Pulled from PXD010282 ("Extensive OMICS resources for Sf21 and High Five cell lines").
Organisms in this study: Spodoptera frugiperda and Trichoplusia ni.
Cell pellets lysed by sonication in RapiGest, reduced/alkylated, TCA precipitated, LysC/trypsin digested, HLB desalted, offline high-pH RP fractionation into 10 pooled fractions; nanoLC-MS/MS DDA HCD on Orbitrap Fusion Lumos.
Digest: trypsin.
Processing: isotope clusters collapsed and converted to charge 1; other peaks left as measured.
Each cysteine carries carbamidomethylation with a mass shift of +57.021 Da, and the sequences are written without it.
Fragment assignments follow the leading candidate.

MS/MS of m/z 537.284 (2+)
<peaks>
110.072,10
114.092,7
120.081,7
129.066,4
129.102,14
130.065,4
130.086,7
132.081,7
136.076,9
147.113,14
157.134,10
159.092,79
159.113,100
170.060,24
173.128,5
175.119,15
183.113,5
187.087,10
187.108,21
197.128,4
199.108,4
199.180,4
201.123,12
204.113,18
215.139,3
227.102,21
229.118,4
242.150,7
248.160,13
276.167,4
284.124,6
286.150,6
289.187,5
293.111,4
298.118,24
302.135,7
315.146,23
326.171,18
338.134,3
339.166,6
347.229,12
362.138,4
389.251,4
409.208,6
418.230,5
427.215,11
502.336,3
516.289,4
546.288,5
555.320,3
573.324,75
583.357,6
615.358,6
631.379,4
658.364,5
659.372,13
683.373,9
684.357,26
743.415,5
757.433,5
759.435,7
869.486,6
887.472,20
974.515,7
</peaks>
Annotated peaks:
| m/z | ion |
|---|---|
| 129.102 | y1-H2O |
| 130.086 | y1-NH3 |
| 147.113 | y1 |
| 159.092 | imm(W) |
| 159.113 | a2 |
| 173.128 | internal VT-CO |
| 183.113 | internal VT-H2O |
| 187.108 | b2 |
| 199.108 | internal PE-CO |
| 201.123 | internal VT |
| 227.102 | internal PE |
| 229.118 | internal EV |
| 248.160 | y2 |
| 315.146 | internal WQ |
| 326.171 | internal PEV |
| 347.229 | y3 |
| 427.215 | internal PEVT |
| 573.324 | y5 |
| 683.373 | y6-H2O |
| 684.357 | y6-NH3 |
Plausible peptides:
- SVWQPEVTK [almost certain]
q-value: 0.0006
Order taken from the database: S1-V2, W3-Q4, P5-E6